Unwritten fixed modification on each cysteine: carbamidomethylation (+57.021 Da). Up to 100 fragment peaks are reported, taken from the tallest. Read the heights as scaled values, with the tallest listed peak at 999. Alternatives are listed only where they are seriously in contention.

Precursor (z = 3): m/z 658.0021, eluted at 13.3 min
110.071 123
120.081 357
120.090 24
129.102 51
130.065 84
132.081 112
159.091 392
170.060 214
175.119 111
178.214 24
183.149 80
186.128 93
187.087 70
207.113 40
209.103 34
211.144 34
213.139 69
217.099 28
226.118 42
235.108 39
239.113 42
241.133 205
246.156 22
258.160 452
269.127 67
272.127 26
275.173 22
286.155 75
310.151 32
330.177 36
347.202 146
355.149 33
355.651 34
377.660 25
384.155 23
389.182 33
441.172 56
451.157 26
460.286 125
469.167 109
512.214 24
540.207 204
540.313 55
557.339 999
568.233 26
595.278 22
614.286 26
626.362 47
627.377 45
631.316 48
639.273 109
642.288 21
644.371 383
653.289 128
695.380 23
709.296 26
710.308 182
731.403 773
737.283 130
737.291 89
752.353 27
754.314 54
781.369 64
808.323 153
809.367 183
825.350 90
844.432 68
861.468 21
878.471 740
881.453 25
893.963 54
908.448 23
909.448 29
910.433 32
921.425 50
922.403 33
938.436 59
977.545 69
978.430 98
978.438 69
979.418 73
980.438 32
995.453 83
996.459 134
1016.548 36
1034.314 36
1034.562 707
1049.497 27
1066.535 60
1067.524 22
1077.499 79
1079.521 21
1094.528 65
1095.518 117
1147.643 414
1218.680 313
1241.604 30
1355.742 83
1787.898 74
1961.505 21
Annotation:
| m/z | ion |
|---|---|
| 110.071 | H immonium |
| 120.081 | F immonium |
| 159.091 | W immonium |
| 175.119 | y1 |
| 183.149 | int PI-CO |
| 207.113 | int FS-CO |
| 209.103 | int HA |
| 211.144 | int PI |
| 217.099 | int FS-H2O |
| 235.108 | int FS |
| 239.113 | int TH |
| 246.156 | y2 |
| 258.160 | a2 |
| 286.155 | b2 |
| 310.151 | int THA |
| 330.177 | y3-NH3 |
| 347.202 | y3 |
| 377.660 | b6 2+ |
| 460.286 | y4 |
| 469.167 | int DDTH |
| 540.313 | y5-NH3 |
| 557.339 | y5 |
| 626.362 | y6-H2O |
| 644.371 | y6 |
| 731.403 | y7 |
| 754.314 | b6 |
| 825.350 | b7 |
| 878.471 | y8 |
| 938.436 | b8 |
| 977.545 | y9 |
| 995.453 | b9 |
| 1016.548 | y10-H2O |
| 1034.562 | y10 |
| 1066.535 | a10 |
| 1094.528 | b10 |
| 1147.643 | y11 |
| 1218.680 | y12 |
| 1241.604 | b11 |
| 1355.742 | y13 |
Candidates, best first:
1. WVDDTHALGVFSSPITAR (confidence 0.99)
Modified residues: none
Elemental formula: C89H134N24O27
Calculated mass: 1970.9850 Da
Matched intensity: 65%
Bond coverage: 14 of 17
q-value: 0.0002
Measured neutral mass: 1970.984 Da

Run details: Cleavage enzyme: trypsin. The instrument in this experiment was Orbitrap Fusion Lumos.